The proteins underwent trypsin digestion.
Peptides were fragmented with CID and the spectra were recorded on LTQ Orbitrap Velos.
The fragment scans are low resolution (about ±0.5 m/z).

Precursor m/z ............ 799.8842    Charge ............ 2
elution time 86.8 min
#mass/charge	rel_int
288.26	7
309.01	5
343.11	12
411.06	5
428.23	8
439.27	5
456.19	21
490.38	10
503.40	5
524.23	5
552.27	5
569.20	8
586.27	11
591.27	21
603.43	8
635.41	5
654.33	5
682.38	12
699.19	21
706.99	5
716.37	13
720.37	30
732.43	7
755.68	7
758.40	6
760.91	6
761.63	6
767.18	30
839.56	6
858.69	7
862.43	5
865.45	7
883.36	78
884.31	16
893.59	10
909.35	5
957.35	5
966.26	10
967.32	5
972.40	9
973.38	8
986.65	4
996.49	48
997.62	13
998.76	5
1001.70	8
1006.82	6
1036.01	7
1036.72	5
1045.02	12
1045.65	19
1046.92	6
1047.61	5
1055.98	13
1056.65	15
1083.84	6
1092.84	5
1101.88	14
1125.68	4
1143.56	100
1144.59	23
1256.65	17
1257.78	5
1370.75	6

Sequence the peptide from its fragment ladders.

A neutral mass of 1597.754 Da follows from the precursor at m/z 799.8842 with charge 2+.

y ladder, starting at 19.018 for water plus a proton, read from the C-terminus:
y(n) 490.38: +471.36 = an unassigned stretch
y(n) 591.27: +100.89 = T
y(n) 720.37: +129.10 = E
y(n) 883.36: +162.99 = Y
y(n) 996.49: +113.13 = L/I
y(n) 1143.56: +147.07 = F
y(n) 1256.65: +113.09 = L/I
y(n) 1370.75: +114.10 = N
MH+ - last y ion: 228.01 = perhaps D + L/I, or E + V, or M + P, or N + N (order unknown)

Reading from the N-terminal end, the b series starts at a proton (1.007):
b(n) 343.11: +342.10 = perhaps R + W (order unknown)
b(n) 456.19: +113.08 = L/I
b(n) 603.43: +147.24 = F
b(n) 716.37: +112.94 = L/I

Sequence with mass gaps: {228.01}NLFLYET{471.36}. L = Leu or Ile.

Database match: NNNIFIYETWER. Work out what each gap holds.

228.01: NN, 228.086 by calculation
471.36: WER, 471.223 by calculation
Total: 1597.753 Da calculated, 1597.754 Da from the precursor.

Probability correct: 0.99
Peak annotations: 490.38 y3 +WER, 591.27 y4 +T, 720.37 y5 +E, 883.36 y6 +Y, 996.49 y7 +I, 1143.56 y8 +F, 1256.65 y9 +I, 1370.75 y10 +N, 343.11 b3 +NNN, 456.19 b4 +I, 603.43 b5 +F, 716.37 b6 +I, 865.45 y6-H2O, 1125.68 y8-H2O, 439.27 b4-NH3, 586.27 b5-NH3, 862.43 b7-NH3, 428.23 a4, 884.31 y6 13C, 997.62 y7 13C, 1144.59 y8 13C, 1257.78 y9 13C